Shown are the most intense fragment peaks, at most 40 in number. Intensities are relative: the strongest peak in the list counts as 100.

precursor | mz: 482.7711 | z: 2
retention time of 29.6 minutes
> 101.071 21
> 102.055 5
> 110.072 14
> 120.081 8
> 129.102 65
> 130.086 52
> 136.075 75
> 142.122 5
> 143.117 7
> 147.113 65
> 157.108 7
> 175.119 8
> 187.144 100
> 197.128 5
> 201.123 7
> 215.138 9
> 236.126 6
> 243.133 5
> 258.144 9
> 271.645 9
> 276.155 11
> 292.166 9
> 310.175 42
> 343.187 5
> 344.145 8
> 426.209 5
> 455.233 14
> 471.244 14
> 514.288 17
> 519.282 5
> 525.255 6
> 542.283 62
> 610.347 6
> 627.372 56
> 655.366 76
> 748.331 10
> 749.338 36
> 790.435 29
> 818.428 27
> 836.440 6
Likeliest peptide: RWQAIYK (0.99)
Molecular formula: C46H69N13O10 | Monoisotopic mass: 963.5290 Da | Bonds covered: 5 of 6
Assigned peaks: 655.366 -> b5; 136.075 -> imm(Y); 129.102 -> y1-18; 147.113 -> y1; 542.283 -> b4; 627.372 -> a5; 130.086 -> y1-17; 310.175 -> y2; 790.435 -> a6; 818.428 -> b6; 101.071 -> imm(Q); 514.288 -> a4; 471.244 -> b3; 292.166 -> y2-18; 271.645 -> b4(2+); 525.255 -> b4-17; 343.187 -> b2

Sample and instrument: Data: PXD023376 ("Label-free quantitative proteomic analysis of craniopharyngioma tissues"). Sampled organism(s): Homo sapiens. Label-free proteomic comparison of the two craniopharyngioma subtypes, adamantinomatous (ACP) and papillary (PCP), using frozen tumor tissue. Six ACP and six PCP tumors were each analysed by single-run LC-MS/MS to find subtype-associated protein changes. Sample details: material: tumor tissue; clinical group: papillary craniopharyngioma. Protease: trypsin. Instrument: Q Exactive Plus, HCD.